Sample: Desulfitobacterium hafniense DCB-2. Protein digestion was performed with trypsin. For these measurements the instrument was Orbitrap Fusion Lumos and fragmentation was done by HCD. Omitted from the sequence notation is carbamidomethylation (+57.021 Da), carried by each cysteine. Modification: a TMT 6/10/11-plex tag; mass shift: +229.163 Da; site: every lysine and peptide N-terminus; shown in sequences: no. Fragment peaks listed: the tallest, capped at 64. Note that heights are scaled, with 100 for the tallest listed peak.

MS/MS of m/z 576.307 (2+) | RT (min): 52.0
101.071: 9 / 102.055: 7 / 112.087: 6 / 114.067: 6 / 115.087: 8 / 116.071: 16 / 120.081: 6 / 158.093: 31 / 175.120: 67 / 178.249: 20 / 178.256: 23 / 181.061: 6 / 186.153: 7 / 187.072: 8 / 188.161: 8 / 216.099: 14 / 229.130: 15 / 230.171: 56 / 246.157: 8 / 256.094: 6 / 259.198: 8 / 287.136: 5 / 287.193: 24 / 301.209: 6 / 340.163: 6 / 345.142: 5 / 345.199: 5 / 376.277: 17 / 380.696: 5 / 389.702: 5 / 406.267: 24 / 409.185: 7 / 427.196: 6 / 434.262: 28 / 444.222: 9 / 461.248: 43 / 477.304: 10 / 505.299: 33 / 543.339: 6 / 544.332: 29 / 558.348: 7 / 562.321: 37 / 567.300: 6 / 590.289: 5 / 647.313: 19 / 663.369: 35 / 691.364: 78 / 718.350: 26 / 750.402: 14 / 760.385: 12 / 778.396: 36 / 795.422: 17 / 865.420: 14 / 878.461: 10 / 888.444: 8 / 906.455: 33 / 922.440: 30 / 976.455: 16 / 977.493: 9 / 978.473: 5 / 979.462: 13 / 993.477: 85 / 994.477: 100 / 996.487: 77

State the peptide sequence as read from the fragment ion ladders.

A neutral mass of 1150.599 Da follows from the precursor at m/z 576.307 with charge 2+.

y ions: C-terminus first, starting mass water plus a proton (19.018):
y1 175.120: +156.102 = R
y2 246.157: +71.037 = A
y4 461.248: +215.091 = maybe N + T, or Q + S; order not shown
y5 590.289: +129.041 = E
y6 647.313: +57.024 = G
y7 718.350: +71.037 = A
y8 865.420: +147.070 = F
From the last y ion up to MH+: 286.19 = G with the terminal +229.16

Beginning at a proton (1.007), read the b ions from the N-terminus:
b1 287.193: +286.186 = G with the terminal +229.16
b2 434.262: +147.069 = F
b3 505.299: +71.037 = A
b4 562.321: +57.022 = G
b5 691.364: +129.043 = E
b6 778.396: +87.032 = S
b7 906.455: +128.059 = Q
b8 977.493: +71.038 = A
Gap between the last b ion and the whole peptide (MH+, less water): 156.10 = R

Match: GFAGESQAR, calculated mass 1150.593 Da.

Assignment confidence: secure, 99%
Peaks accounted for: imm Q at 101.071, imm E at 102.055, imm R-NH3 at 112.087, imm F at 120.081, y1-NH3 at 158.093, y1 at 175.120, int. GE at 187.072, int. SQ at 216.099, y2-NH3 at 229.130, cleaved tag at 230.171, y2 at 246.157, a1 at 259.198, y5-NH3^2 at 287.136, b1 at 287.193, int. ESQ at 345.142, a2 at 406.267, b2 at 434.262, y4-NH3 at 444.222, y4 at 461.248, a3 at 477.304, b3 at 505.299, b4 at 562.321, prec-H2O^2 at 567.300, y5 at 590.289, y6 at 647.313, a5 at 663.369, b5 at 691.364, y7 at 718.350, a6 at 750.402, b6-H2O at 760.385, b6 at 778.396, y8 at 865.420, a7 at 878.461, b7-H2O at 888.444, b7 at 906.455, b8 at 977.493